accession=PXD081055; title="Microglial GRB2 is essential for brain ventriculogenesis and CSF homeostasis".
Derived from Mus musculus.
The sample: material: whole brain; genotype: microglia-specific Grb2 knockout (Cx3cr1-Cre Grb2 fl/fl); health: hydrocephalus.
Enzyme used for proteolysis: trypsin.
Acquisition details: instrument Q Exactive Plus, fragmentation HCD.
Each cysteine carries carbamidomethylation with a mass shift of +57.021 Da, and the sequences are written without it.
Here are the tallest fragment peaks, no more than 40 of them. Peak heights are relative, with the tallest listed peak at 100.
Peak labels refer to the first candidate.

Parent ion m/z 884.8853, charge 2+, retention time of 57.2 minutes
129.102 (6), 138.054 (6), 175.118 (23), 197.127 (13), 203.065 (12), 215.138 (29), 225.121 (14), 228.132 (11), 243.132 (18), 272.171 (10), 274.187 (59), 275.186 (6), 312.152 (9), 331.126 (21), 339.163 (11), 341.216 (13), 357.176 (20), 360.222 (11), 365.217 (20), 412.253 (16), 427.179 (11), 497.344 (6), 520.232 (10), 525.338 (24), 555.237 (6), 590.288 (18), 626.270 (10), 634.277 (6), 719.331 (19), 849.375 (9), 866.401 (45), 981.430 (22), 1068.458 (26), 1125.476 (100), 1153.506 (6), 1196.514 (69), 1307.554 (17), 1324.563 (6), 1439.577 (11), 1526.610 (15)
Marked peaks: y1 +R at 175.118, y2 +V at 274.187, y5 +NSD at 590.288, y6 +E at 719.331, y7 +F at 866.401, y8 +D at 981.430, y9 +S at 1068.458, y10 +G at 1125.476, y11 +A at 1196.514, y12 +Q at 1324.563, y13 +D at 1439.577, y14 +S at 1526.610, b2 +EL at 243.132, y7-NH3 at 849.375, y12-NH3 at 1307.554, b2-H2O at 225.121, b3-H2O at 312.152, b4-H2O at 427.179, b5-H2O at 555.237, b6-H2O at 626.270, a2 at 215.138, internal SD at 203.065, internal SDQ at 331.126
Sequence: ELSDQAGSDFENSDVR, probability 99%
Mods: none
Elemental formula: C71H109N21O32
Precursor error: +0.7 ppm
Matched intensity: 75%
Backbone bonds with an ion: 12 of 15
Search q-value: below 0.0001
Measured neutral mass: 1767.756 Da
Residues the ladder does not order: E1-L2, N12-D14